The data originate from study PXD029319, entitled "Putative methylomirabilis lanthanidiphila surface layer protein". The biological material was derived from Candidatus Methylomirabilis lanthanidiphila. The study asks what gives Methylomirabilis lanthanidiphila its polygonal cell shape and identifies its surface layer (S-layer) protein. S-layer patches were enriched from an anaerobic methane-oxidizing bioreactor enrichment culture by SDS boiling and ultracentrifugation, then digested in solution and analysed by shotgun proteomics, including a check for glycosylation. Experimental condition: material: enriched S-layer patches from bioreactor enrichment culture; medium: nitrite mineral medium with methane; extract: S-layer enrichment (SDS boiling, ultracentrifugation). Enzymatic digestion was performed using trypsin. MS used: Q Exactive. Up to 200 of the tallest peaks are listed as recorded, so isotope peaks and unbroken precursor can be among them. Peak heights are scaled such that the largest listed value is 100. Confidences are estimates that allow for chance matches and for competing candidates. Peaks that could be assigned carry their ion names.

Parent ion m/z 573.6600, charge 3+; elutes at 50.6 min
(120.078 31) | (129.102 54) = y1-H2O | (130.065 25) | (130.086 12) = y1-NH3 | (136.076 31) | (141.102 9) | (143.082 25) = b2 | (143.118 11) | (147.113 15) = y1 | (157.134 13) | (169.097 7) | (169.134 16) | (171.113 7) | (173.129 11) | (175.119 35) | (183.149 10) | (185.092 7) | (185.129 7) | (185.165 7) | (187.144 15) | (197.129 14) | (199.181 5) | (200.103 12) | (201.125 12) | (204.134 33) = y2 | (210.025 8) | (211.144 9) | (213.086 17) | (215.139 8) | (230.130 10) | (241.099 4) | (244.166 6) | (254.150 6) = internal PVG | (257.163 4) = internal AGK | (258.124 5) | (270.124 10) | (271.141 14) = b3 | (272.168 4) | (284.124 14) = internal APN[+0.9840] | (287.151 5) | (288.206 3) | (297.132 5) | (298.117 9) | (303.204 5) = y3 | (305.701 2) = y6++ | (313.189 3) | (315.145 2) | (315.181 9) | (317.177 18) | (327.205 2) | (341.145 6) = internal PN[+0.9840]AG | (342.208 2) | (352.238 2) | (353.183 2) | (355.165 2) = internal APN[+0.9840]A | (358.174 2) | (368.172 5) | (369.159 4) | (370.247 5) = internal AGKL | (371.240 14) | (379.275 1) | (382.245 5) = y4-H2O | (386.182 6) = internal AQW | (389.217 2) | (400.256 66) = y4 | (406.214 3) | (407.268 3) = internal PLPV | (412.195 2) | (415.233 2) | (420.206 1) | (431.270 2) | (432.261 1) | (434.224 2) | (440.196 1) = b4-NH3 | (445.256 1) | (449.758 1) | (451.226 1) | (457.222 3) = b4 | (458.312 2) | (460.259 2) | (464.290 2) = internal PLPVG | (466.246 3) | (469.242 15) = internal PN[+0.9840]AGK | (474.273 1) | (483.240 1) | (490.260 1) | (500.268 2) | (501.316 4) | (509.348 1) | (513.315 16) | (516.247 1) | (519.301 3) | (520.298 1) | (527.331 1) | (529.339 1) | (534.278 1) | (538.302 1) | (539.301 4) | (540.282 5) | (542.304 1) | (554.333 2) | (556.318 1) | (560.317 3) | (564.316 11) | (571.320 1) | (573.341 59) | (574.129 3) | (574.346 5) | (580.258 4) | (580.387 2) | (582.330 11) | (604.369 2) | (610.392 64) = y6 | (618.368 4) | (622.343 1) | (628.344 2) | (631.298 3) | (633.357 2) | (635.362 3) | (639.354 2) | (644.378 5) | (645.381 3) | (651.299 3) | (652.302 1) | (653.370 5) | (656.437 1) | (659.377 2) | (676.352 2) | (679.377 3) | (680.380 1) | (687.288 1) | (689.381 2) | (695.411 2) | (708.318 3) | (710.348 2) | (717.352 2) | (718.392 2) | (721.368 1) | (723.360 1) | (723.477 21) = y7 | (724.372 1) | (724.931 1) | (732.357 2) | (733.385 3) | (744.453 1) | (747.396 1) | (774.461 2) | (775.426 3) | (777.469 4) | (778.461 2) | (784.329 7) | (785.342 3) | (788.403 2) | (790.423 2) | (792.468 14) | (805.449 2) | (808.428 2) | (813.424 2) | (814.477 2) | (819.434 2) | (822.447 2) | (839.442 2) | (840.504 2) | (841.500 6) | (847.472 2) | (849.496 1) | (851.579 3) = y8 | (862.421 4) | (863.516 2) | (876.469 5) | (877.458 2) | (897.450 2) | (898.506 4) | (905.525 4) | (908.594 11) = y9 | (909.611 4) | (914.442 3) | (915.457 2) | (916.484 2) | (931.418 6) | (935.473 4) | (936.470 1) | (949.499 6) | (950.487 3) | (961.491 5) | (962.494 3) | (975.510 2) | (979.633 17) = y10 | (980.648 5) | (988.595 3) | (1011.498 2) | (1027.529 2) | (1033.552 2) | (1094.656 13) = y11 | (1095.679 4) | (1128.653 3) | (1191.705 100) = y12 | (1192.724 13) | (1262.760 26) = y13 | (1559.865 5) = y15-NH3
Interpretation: AAQWAPN[+0.9840]AGKLPLPVGK, probability 99%
Formula: C80H127N21O21 | Calculated mass: 1717.9515 Da | Precursor error: +3.9 ppm | Protein match: Methane monooxygenase (MELA_03065, A0A564ZMU9) | Organism: Candidatus Methylomirabilis | Stretches of unproven order: P12-L13